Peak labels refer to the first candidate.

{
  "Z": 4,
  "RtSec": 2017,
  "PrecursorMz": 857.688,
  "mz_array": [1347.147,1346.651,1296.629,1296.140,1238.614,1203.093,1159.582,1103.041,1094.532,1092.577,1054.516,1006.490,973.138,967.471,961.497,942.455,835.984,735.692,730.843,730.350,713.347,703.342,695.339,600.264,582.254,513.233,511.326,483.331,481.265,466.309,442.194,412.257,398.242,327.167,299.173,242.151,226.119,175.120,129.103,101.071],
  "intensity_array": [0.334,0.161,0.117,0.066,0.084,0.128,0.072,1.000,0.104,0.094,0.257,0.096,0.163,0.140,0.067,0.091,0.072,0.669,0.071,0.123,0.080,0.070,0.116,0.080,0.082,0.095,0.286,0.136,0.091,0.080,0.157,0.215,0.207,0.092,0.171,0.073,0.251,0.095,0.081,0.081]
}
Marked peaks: {"y1": 175.120, "y9++": 481.265, "y13++": 730.350, "y18++": 1054.516, "y18+++": 703.342, "y19++": 1103.041, "y19+++": 735.692, "y20++": 1159.582, "y21++": 1203.093, "y22++": 1238.614, "y23++": 1296.140, "y24++": 1346.651, "y26+++": 973.138, "b4": 412.257, "b5": 511.326, "y19-NH3++": 1094.532, "b11-H2O": 1092.577, "a5": 483.331, "int(PQ)": 226.119, "int(LQ)": 242.151, "int(GLQ)": 299.173, "int(PQT)": 327.167, "int(GLQV)": 398.242, "int(PQTD)": 442.194, "int(PQTDA)": 513.233, "int(PQTDAS)": 600.264, "Imm-Q": 101.071, "y24++ 13C": 1347.147}
Candidate peptides:
1. IGLQVPQTDASLPPQFYLHMDDANGSTTVRR (confidence 90%)
Modifications: none
Molecular formula: C149H235N43O48S
Theoretical neutral mass: 3426.6990 Da
Intensity explained: 83%
Cleavages seen: 12 of 30
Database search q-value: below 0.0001

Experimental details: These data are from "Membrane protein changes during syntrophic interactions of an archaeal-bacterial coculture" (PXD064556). Species in the dataset: Nitratidesulfovibrio vulgaris str. Hildenborough and Methanococcus maripaludis S2. The sample: material: whole cells; medium: CCMA medium, anaerobic, 37 °C; time: stationary phase. enzyme=trypsin. Recorded with HCD fragmentation (instrument: Orbitrap Exploris 480).